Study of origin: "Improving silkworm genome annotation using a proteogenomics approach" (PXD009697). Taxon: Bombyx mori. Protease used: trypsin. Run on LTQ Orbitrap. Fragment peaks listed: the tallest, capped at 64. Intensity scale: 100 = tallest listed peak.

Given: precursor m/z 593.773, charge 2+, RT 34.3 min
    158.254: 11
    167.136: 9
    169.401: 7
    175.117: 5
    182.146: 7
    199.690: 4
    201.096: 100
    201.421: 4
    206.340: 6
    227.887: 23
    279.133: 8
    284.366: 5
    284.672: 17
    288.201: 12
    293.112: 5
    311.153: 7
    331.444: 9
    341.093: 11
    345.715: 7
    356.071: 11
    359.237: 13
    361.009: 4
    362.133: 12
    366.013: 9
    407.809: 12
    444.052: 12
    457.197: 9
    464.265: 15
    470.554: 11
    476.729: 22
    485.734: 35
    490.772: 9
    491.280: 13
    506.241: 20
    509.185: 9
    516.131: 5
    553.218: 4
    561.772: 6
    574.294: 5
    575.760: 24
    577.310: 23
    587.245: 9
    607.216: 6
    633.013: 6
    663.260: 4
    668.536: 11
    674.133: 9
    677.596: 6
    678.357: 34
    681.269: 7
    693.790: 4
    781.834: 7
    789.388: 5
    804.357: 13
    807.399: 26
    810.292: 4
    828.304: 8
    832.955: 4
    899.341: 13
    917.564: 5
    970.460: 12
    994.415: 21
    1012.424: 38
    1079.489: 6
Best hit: N(deam)TYETAM(ox)AIR
Confidence in the match: 0.99
Lower-ranked matches: none found
Backbone bonds with an ion: 8 of 9
From protein: Large ribosomal subunit protein uL22 (RpL17, Q5UAS2)
Location: 28-37
Organism: Bombyx mori
Explained peaks:
175.117	y1
288.201	y2
359.237	y3
577.310	y5
678.357	y6
807.399	y7
970.460	y8
485.734	y8++
509.185	b4
681.269	b6
828.304	b7
899.341	b8
1012.424	b9
789.388	y7-H2O
476.729	y8-H2O++
362.133	b3-H2O
663.260	b6-H2O
810.292	b7-H2O
994.415	b9-H2O
561.772	prec-CH4SO++